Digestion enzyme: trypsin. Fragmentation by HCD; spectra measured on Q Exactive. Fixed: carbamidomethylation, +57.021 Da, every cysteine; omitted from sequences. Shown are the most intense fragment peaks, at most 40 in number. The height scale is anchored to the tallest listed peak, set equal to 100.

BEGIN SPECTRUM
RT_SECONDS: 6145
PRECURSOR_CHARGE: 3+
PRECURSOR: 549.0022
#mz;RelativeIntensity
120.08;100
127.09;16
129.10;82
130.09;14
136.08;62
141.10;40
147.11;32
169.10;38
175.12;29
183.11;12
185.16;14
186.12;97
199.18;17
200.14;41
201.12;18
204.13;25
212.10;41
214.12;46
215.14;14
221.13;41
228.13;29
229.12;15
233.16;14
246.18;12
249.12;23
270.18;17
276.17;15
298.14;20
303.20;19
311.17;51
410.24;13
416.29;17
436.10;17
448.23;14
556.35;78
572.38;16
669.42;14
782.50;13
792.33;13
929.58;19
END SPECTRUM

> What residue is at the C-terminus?
Lysine (K).

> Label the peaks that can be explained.
immonium F: 120.08
y1-H2O+: 129.10
y1-NH3+: 130.09
y1+: 147.11
a2+: 186.12
b2+: 214.12
y2+: 246.18
PNV internal: 311.17
PNVV internal: 410.24
y5+: 556.35
y6+: 669.42
y8+: 929.58

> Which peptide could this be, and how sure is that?
NVNIFKFIIPNVVK, probability 99%